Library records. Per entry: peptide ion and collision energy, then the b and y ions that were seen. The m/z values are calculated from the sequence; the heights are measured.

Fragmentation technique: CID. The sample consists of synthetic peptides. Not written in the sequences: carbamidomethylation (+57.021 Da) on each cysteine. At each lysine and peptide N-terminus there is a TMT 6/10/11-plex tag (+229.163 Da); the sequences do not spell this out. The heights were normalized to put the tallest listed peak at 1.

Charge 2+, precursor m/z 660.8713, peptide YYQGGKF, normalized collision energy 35
(393.2336 0.55) = b1 / (523.3442 0.06) = y2 / (556.2969 0.45) = b2 / (578.3318 0.79) = b6²⁺ / (580.3656 0.15) = y3 / (637.3871 0.69) = y4 / (684.3555 0.36) = b3 / (741.3769 0.11) = b4 / (765.4457 0.37) = y5 / (798.3984 0.07) = b5 /
(928.5090 1.00) = y6

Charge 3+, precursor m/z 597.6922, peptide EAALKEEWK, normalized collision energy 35
(188.6415 0.02) = y1²⁺ / (359.2128 0.28) = b1 / (376.2757 0.32) = y1 / (430.2499 0.16) = b2 / (486.3181 0.35) = b5²⁺ / (501.2870 0.21) = b3 / (550.8394 0.69) = b6²⁺ / (562.3550 0.77) = y2 / (589.3527 0.20) = y5²⁺ / (614.3711 0.19) = b4 /
(615.3607 0.94) = b7²⁺ / (645.8947 0.23) = y6²⁺ / (681.4133 0.42) = y7²⁺ / (691.3976 0.38) = y3 / (708.4004 0.24) = b8²⁺ / (716.9318 1.00) = y8²⁺ / (820.4402 0.32) = y4 / (971.6290 0.01) = b5 / (1100.6716 0.04) = b6 / (1177.6981 0.02) = y5 /
(1229.7142 0.05) = b7 / (1290.7822 0.01) = y6

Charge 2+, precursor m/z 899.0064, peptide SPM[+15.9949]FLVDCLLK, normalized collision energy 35
(317.2022 0.14) = b1 / (376.2757 0.28) = y1 / (414.2550 0.02) = b2 / (489.3598 0.13) = y2 / (561.2904 0.03) = b3 / (602.4438 0.08) = y3 / (692.3825 0.02) = y9²⁺ / (708.3588 0.12) = b4 / (740.9089 0.17) = y10²⁺ / (762.4745 1.00) = y4 /
(821.4429 0.18) = b5 / (877.5015 0.48) = y5 / (920.5113 0.07) = b6 / (976.5699 0.25) = y6 / (1035.5382 0.40) = b7 / (1089.6539 0.13) = y7 / (1195.5688 0.05) = b8 / (1236.7223 0.08) = y8 / (1308.6530 0.06) = b9 / (1383.7577 0.01) = y9 /
(1421.7371 0.14) = b10 / (1480.8105 0.22) = y10

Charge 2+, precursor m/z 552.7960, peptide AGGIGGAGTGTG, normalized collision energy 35
(234.1084 0.14) = y3 / (335.1561 0.14) = y4 / (358.2288 0.07) = b2 / (392.1776 0.36) = y5 / (415.2502 0.21) = b3 / (463.2147 0.21) = y6 / (520.2361 0.64) = y7 / (528.3343 1.00) = b4 / (577.2576 0.29) = y8 / (585.3558 0.14) = b5 /
(642.3773 0.14) = b6 / (690.3417 0.14) = y9 / (713.4144 0.50) = b7 / (747.3632 0.14) = y10 / (770.4358 0.29) = b8 / (804.3846 0.07) = y11 / (871.4835 0.64) = b9 / (928.5049 0.29) = b10

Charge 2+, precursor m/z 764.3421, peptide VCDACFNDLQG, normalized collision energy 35
(317.1819 0.07) = y3 / (329.2386 0.10) = b1 / (432.2089 0.03) = y4 / (489.2693 0.07) = b2 / (546.2518 0.13) = y5 / (604.2962 0.13) = b3 / (675.3333 0.60) = b4 / (693.3203 0.30) = y6 / (835.3640 0.73) = b5 / (853.3509 0.13) = y7 /
(982.4324 0.57) = b6 / (1039.4149 0.03) = y9 / (1096.4753 0.33) = b7 / (1199.4456 0.07) = y10 / (1211.5023 0.83) = b8 / (1324.5863 1.00) = b9

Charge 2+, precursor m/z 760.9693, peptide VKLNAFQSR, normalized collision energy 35
(262.1510 0.05) = y2 / (329.2386 0.15) = b1 / (390.2096 0.05) = y3 / (457.3154 0.13) = b4²⁺ / (492.8340 0.29) = b5²⁺ / (537.2780 0.10) = y4 / (566.3682 0.39) = b6²⁺ / (596.8536 0.34) = y8²⁺ / (608.3151 0.18) = y5 / (630.3975 1.00) = b7²⁺ /
(673.9135 0.53) = b8²⁺ / (686.4965 0.40) = b2 / (722.3580 0.66) = y6 / (799.5806 0.16) = b3 / (835.4421 0.32) = y7 / (913.6235 0.24) = b4 / (984.6606 0.24) = b5 / (1131.7290 0.21) = b6 / (1192.7000 0.42) = y8 / (1259.7876 0.16) = b7 /
(1346.8197 0.35) = b8

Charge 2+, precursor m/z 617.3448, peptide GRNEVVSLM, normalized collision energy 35
(263.1424 0.07) = y2 / (343.6928 0.25) = b4²⁺ / (350.1744 0.01) = y3 / (393.2270 0.15) = b5²⁺ / (443.2928 0.35) = b2 / (449.2428 0.01) = y4 / (486.2772 1.00) = b7²⁺ / (542.8193 0.89) = b8²⁺ / (548.3112 0.01) = y5 / (557.3357 0.07) = b3 /
(686.3783 0.07) = b4 / (785.4467 0.11) = b5 / (884.5151 0.24) = b6 / (971.5472 0.16) = b7 / (1084.6312 0.05) = b8

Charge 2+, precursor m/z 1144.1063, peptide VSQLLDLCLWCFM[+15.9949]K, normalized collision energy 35
(329.2386 0.03) = b1 / (376.2757 0.07) = y1 / (416.2707 0.05) = b2 / (523.3112 0.03) = y2 / (544.3292 0.20) = b3 / (657.4133 0.28) = b4 / (670.3796 0.05) = y3 / (770.4974 0.27) = b5 / (830.4102 0.16) = y4 / (885.5243 1.00) = b6 /
(998.6083 0.31) = b7 / (1016.4895 0.20) = y5 / (1129.5736 0.06) = y6 / (1158.6390 0.14) = b8 / (1271.7230 0.23) = b9 / (1289.6042 0.23) = y7 / (1402.6882 0.46) = y8 / (1457.8024 0.18) = b10 / (1517.7152 0.21) = y9 / (1617.8330 0.07) = b11 /
(1630.7993 0.12) = y10 / (1743.8833 0.05) = y11 / (1764.9015 0.06) = b12 / (1871.9419 0.01) = y12 / (1911.9369 0.04) = b13 / (1958.9740 0.09) = y13

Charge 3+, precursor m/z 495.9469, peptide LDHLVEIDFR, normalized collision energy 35
(298.1737 0.11) = b3²⁺ / (322.1874 0.56) = y2 / (340.1741 0.01) = y5²⁺ / (354.7157 0.30) = b4²⁺ / (404.2499 0.20) = b5²⁺ / (437.2143 0.03) = y3 / (446.2504 0.02) = y7²⁺ / (458.2812 0.05) = b2 / (468.7712 0.15) = b6²⁺ / (525.3133 0.05) = b7²⁺ /
(550.2984 0.06) = y4 / (582.8267 1.00) = b8²⁺ / (595.3401 0.22) = b3 / (679.3409 0.20) = y5 / (708.4242 0.04) = b4 / (778.4094 0.16) = y6 / (807.4926 0.02) = b5 / (891.4935 0.01) = y7